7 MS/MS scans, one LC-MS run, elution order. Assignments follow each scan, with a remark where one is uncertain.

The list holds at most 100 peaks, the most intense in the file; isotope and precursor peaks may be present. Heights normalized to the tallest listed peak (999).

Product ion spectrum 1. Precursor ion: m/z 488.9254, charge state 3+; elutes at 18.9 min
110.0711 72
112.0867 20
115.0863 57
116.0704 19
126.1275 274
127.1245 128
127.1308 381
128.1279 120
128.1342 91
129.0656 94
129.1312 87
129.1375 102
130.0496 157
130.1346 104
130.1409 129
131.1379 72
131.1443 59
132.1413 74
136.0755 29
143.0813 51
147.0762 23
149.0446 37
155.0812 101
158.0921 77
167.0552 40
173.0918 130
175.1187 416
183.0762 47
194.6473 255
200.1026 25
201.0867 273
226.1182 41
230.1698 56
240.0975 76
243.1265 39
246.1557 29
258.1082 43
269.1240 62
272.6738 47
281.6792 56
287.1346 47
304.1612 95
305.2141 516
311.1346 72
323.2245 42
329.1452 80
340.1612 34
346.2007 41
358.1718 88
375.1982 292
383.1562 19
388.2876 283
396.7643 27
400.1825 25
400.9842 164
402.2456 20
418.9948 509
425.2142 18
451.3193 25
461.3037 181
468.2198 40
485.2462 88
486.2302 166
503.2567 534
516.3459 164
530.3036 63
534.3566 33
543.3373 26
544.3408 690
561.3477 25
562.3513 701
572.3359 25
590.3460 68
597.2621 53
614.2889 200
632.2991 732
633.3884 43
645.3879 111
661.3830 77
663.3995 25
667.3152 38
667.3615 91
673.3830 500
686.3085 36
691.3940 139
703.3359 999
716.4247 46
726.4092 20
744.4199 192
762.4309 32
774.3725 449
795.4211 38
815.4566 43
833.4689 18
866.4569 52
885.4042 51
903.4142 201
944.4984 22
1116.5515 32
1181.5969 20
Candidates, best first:
#1 EK(+304.21)EAAEQAER - secure
Interpreted peaks: [(703.34, "y6"), (632.30, "y5"), (562.35, "b2"), (544.34, "b2-H2O"), (503.26, "y4"), (305.21, "tag ion"), (673.38, "b3-H2O"), (774.37, "y7"), (175.12, "y1"), (127.13, "reporter ion"), (375.20, "y3"), (126.13, "reporter ion"), (201.09, "internal EA"), (903.41, "y8"), (614.29, "y5-H2O"), (744.42, "b4-H2O"), (486.23, "y4-NH3"), (691.39, "b3"), (173.09, "internal EA-CO"), (130.14, "reporter ion"), (127.12, "reporter ion"), (128.13, "reporter ion"), (130.13, "reporter ion"), (129.14, "reporter ion"), (304.16, "y2"), (128.13, "reporter ion"), (485.25, "y4-H2O"), (358.17, "y3-NH3"), (129.13, "reporter ion"), (329.15, "internal AEQ"), (158.09, "y1-NH3"), (240.10, "internal EQ-H2O"), (132.14, "reporter ion"), (131.14, "reporter ion"), (311.13, "internal AEQ-H2O"), (131.14, "reporter ion"), (115.09, "internal AA-CO"), (281.68, "b2^2+"), (143.08, "internal AA"), (885.40, "y8-H2O"), (287.13, "y2-NH3"), (272.67, "b2-H2O^2+"), (183.08, "internal EA-H2O"), (815.46, "b5-H2O"), (633.39, "internal K(+304.21)EA"), (258.11, "internal EQ"), (346.20, "b3^2+"), (243.13, "y4-H2O^2+"), (686.31, "y6-NH3"), (534.36, "a2"), (762.43, "b4"), (200.10, "internal QA"), (663.40, "a3"), (400.18, "internal AAEQ"), (944.50, "b6-H2O"), (112.09, "R-NH3 immonium"), (833.47, "b5")]

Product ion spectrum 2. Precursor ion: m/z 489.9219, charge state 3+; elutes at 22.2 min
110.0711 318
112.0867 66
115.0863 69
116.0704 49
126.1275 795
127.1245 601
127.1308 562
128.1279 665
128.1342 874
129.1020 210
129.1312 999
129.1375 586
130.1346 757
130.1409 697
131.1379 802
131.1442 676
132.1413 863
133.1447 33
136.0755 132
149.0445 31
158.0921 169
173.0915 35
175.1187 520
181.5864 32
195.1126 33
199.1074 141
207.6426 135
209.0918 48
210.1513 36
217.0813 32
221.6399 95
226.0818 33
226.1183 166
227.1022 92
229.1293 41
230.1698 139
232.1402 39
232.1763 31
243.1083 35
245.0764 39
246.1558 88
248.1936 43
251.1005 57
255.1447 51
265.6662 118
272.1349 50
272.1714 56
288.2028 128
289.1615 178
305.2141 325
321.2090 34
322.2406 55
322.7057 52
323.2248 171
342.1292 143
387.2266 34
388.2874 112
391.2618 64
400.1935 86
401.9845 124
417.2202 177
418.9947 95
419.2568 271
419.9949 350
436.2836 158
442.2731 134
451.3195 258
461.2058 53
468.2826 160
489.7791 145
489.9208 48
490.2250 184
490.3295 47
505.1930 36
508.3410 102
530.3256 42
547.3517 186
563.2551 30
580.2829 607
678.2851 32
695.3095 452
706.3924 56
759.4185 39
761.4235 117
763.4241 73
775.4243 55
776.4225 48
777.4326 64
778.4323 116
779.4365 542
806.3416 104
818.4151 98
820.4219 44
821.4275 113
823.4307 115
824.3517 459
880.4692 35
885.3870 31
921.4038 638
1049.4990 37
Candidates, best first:
#1 NK(+304.21)PEDYQGGR - secure
Interpreted peaks: [(129.13, "reporter ion"), (128.13, "reporter ion"), (132.14, "reporter ion"), (131.14, "reporter ion"), (126.13, "reporter ion"), (130.13, "reporter ion"), (130.14, "reporter ion"), (131.14, "reporter ion"), (128.13, "reporter ion"), (921.40, "y8"), (580.28, "y5"), (127.12, "reporter ion"), (129.14, "reporter ion"), (127.13, "reporter ion"), (175.12, "y1"), (824.35, "y7"), (695.31, "y6"), (305.21, "tag ion"), (547.35, "b2"), (289.16, "y3"), (417.22, "y4"), (158.09, "y1-NH3"), (342.13, "internal PED"), (136.08, "Y immonium"), (265.67, "b2-NH3^2+"), (806.34, "y7-H2O"), (400.19, "y4-NH3"), (112.09, "R-NH3 immonium"), (461.21, "y8^2+"), (322.71, "b3^2+"), (272.13, "y3-NH3"), (489.92, "parent^3+"), (530.33, "b2-NH3"), (232.14, "y2"), (505.19, "internal PEDY"), (243.11, "internal QGG"), (387.23, "b4^2+"), (133.14, "reporter ion"), (678.29, "y6-NH3"), (563.26, "y5-NH3")]

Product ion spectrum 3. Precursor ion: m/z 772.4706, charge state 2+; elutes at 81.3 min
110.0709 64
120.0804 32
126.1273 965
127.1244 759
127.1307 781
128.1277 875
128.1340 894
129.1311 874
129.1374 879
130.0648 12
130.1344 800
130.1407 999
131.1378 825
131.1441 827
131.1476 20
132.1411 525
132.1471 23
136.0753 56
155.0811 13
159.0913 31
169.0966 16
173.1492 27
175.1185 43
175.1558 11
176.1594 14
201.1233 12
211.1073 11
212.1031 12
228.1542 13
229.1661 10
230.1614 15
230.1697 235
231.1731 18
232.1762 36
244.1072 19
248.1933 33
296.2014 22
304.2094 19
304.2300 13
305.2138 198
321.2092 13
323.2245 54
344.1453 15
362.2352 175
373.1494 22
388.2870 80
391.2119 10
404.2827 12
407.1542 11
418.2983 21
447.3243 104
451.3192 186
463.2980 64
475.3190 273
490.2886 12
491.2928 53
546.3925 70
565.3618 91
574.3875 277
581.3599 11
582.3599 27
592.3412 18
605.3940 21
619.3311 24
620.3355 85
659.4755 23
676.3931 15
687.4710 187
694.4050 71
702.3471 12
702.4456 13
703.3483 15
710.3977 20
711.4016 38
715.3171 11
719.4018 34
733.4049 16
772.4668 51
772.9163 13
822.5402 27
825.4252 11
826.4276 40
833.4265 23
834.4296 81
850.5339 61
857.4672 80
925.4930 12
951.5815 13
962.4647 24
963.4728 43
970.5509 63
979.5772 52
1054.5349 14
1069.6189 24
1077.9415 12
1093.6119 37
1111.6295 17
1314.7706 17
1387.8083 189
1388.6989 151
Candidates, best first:
#1 (+304.21)-GLVLYENK(+304.21) - secure
Interpreted peaks: [(130.14, "reporter ion"), (126.13, "reporter ion"), (128.13, "reporter ion"), (129.14, "reporter ion"), (128.13, "reporter ion"), (129.13, "reporter ion"), (131.14, "reporter ion"), (131.14, "reporter ion"), (130.13, "reporter ion"), (127.13, "reporter ion"), (127.12, "reporter ion"), (132.14, "reporter ion"), (574.39, "b3"), (475.32, "b2"), (305.21, "tag ion"), (687.47, "b4"), (451.32, "y1"), (362.24, "b1"), (447.32, "a2"), (565.36, "y2"), (857.47, "y4"), (694.41, "y3"), (546.39, "a3"), (970.55, "y5"), (850.53, "b5"), (136.08, "Y immonium"), (979.58, "b6"), (772.47, "parent^2+"), (1093.61, "b7"), (822.54, "a5"), (1069.62, "y6"), (132.15, "reporter ion"), (659.48, "a4"), (131.15, "reporter ion"), (676.39, "y3-H2O"), (951.58, "a6"), (407.15, "internal YEN")]

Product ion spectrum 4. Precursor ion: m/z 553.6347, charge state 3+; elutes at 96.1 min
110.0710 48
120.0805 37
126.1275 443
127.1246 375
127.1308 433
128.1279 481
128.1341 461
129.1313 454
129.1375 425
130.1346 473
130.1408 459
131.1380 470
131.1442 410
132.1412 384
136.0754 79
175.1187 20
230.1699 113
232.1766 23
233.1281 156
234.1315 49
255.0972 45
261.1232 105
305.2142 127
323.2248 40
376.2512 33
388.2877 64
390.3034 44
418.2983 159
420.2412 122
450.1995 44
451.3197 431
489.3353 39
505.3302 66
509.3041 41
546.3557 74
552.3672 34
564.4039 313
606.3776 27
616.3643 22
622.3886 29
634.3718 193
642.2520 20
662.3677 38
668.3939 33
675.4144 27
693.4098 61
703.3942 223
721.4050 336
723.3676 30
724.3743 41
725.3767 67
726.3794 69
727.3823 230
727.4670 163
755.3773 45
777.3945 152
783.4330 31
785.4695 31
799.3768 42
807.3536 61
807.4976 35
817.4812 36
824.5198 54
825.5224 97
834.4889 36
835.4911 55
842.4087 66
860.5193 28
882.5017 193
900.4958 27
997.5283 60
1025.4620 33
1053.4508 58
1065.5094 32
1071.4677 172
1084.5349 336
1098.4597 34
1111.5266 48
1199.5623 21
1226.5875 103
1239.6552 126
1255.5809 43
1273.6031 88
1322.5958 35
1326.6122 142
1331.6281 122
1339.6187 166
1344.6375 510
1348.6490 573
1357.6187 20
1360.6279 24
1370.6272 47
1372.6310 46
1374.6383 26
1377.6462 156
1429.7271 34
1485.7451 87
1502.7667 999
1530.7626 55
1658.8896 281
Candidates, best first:
#1 (+304.21)-DIEDVFYK(+304.21) plus a sodium ion in place of a proton (+21.982 Da), site not determined - uncertain
Interpreted peaks: [(128.13, "reporter ion"), (130.13, "reporter ion"), (131.14, "reporter ion"), (128.13, "reporter ion"), (130.14, "reporter ion"), (129.13, "reporter ion"), (126.13, "reporter ion"), (127.13, "reporter ion"), (451.32, "y1"), (129.14, "reporter ion"), (131.14, "reporter ion"), (132.14, "reporter ion"), (127.12, "reporter ion"), (1658.89, "parent"), (634.37, "a3"), (305.21, "tag ion"), (1239.66, "y7"), (420.24, "b1"), (136.08, "Y immonium"), (505.33, "a2"), (997.53, "y5"), (799.38, "b4"), (662.37, "b3"), (120.08, "F immonium"), (860.52, "y4")]

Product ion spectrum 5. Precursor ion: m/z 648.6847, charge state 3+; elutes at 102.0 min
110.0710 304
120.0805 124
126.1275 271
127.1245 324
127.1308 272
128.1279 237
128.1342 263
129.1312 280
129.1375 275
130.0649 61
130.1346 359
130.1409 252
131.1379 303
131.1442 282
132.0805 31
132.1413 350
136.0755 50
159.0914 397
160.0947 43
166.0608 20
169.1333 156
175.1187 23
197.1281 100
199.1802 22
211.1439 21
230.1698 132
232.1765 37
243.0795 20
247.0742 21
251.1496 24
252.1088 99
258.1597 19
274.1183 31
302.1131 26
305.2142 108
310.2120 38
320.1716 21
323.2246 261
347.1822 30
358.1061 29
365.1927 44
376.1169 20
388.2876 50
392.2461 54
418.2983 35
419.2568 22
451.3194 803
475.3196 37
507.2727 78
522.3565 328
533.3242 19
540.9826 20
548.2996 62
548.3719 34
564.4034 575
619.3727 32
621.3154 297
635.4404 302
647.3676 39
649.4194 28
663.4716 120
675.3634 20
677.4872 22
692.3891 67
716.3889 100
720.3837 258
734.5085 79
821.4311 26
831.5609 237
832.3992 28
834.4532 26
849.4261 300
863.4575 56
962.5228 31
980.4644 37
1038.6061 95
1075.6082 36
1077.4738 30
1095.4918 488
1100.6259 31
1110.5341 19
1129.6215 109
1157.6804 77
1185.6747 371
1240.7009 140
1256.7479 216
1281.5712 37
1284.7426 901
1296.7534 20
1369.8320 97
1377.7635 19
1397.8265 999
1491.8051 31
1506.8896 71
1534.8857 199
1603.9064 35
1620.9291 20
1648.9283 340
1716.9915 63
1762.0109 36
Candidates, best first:
#1 (+304.21)-SN(+0.98)NVEMDWVLK(+304.21) - secure
Interpreted peaks: [(451.32, "y1"), (564.40, "y2"), (1095.49, "b7"), (159.09, "W immonium"), (130.13, "reporter ion"), (132.14, "reporter ion"), (127.12, "reporter ion"), (131.14, "reporter ion"), (849.43, "b5"), (621.32, "b3"), (131.14, "reporter ion"), (129.13, "reporter ion"), (129.14, "reporter ion"), (127.13, "reporter ion"), (126.13, "reporter ion"), (128.13, "reporter ion"), (720.38, "b4"), (130.14, "reporter ion"), (128.13, "reporter ion"), (663.47, "y3"), (305.21, "tag ion"), (507.27, "b2"), (692.39, "a4"), (392.25, "b1"), (160.09, "W immonium 13C"), (980.46, "b6"), (1281.57, "b8"), (1077.47, "b7-H2O"), (358.11, "internal EMD-H2O"), (832.40, "b5-NH3"), (821.43, "a5"), (376.12, "internal EMD")]

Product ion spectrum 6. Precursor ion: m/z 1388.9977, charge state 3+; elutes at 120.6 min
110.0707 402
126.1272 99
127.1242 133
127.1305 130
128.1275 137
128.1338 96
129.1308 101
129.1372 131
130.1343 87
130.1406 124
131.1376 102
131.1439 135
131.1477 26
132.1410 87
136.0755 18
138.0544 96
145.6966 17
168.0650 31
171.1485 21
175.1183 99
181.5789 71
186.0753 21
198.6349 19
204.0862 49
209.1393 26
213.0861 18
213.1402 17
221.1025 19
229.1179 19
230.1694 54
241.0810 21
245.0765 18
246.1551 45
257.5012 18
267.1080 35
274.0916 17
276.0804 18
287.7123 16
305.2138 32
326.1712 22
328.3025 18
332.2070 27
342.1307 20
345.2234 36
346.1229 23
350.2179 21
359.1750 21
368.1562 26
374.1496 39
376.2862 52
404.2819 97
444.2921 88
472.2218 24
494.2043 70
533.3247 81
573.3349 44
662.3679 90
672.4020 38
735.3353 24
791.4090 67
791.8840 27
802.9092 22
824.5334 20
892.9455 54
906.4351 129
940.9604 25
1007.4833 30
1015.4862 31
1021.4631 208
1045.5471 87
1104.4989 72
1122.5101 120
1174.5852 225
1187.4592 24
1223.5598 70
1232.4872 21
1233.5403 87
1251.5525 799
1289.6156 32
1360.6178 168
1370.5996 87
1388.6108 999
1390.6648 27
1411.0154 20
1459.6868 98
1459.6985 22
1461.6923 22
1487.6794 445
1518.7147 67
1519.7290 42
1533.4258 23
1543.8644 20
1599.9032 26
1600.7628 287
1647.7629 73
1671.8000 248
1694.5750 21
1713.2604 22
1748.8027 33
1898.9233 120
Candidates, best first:
#1 (+304.21)-VEEEDDTEHVLALNMLC(+57.02)LTEGATDEC(+57.02)NVVEVVAR picked at isotope +1 - secure
Interpreted peaks: [(1251.55, "b8"), (1487.68, "b10"), (110.07, "H immonium"), (1600.76, "b11"), (1671.80, "b12"), (1174.59, "y10"), (1021.46, "b6"), (128.13, "reporter ion"), (131.14, "reporter ion"), (127.12, "reporter ion"), (129.14, "reporter ion"), (127.13, "reporter ion"), (906.44, "b5"), (130.14, "reporter ion"), (1122.51, "b7"), (1898.92, "b14"), (131.14, "reporter ion"), (129.13, "reporter ion"), (175.12, "y1"), (126.13, "reporter ion"), (1459.69, "a10"), (404.28, "b1"), (128.13, "reporter ion"), (662.37, "b3"), (444.29, "y4"), (130.13, "reporter ion"), (1233.54, "b8-H2O"), (1045.55, "y9"), (132.14, "reporter ion"), (1370.60, "b9-H2O"), (533.32, "b2"), (1647.76, "y15"), (1104.50, "b7-H2O"), (1223.56, "a8"), (791.41, "b4"), (1518.71, "y14"), (892.95, "b13^2+"), (376.29, "a1"), (246.16, "y2"), (573.33, "y5"), (1519.73, "y14 13C"), (374.15, "internal C(+57.02)NV"), (672.40, "y6"), (345.22, "y3"), (267.11, "internal EH"), (1748.80, "y16"), (305.21, "tag ion"), (1289.62, "y11"), (1015.49, "b15^2+"), (791.88, "b11-H2O^2+"), (1390.66, "y12"), (368.16, "internal TEH"), (131.15, "reporter ion"), (940.96, "b14-H2O^2+"), (735.34, "b10-H2O^2+"), (346.12, "internal DTE"), (1461.69, "y13"), (359.18, "internal LNM"), (350.22, "internal HVL"), (229.12, "internal VE"), (245.08, "internal ED")]

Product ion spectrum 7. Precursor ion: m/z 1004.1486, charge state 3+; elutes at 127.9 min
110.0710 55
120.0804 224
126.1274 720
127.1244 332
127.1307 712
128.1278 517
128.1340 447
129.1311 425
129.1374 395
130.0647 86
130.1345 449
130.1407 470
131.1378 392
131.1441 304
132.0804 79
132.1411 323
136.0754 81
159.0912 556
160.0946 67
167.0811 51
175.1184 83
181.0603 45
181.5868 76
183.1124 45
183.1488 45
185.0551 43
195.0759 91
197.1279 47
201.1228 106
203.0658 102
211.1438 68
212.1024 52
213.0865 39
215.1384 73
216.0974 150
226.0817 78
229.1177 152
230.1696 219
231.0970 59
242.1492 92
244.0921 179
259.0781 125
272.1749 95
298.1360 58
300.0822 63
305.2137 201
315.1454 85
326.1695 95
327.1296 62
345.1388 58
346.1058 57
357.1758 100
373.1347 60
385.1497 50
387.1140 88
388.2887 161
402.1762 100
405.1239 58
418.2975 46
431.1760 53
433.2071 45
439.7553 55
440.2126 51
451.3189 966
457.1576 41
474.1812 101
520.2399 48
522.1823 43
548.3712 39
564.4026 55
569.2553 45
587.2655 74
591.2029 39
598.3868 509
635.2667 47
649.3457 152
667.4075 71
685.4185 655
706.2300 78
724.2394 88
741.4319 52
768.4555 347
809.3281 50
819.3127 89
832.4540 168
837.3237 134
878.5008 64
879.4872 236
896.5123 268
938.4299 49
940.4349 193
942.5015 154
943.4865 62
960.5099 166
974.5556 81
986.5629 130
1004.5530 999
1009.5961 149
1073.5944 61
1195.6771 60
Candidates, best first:
#1 IDSDSDGFLTENELSQWIQM(+15.99)SFK(+304.21) - secure
Interpreted peaks: [(451.32, "y1"), (126.13, "reporter ion"), (127.13, "reporter ion"), (685.42, "y3"), (159.09, "W immonium"), (128.13, "reporter ion"), (598.39, "y2"), (130.14, "reporter ion"), (130.13, "reporter ion"), (128.13, "reporter ion"), (129.13, "reporter ion"), (129.14, "reporter ion"), (131.14, "reporter ion"), (768.46, "y4-CH4SO"), (127.12, "reporter ion"), (132.14, "reporter ion"), (131.14, "reporter ion"), (896.51, "y5-CH4SO"), (120.08, "F immonium"), (305.21, "tag ion"), (832.45, "y4"), (960.51, "y5"), (942.50, "y5-H2O"), (229.12, "b2"), (1009.60, "y6-CH4SO"), (837.32, "b8"), (201.12, "a2"), (474.18, "internal TENE"), (402.18, "internal SQW"), (357.18, "internal NEL"), (819.31, "b8-H2O"), (667.41, "y3-H2O"), (160.09, "W immonium 13C"), (327.13, "internal TEN-H2O"), (943.49, "y5-NH3"), (1073.59, "y6"), (1195.68, "y7-CH4SO"), (373.13, "internal ENE"), (298.14, "b3-H2O"), (345.14, "internal TEN"), (405.12, "internal DSDS"), (431.18, "b4"), (809.33, "a8"), (433.21, "internal DGFL")]

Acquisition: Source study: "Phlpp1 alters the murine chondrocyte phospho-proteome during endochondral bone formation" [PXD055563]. organism=Mus musculus. Experimental condition: material: chondrocytes; extract: total protein (unenriched); fraction: 01. enzyme=trypsin. Instrument: Orbitrap Fusion Lumos.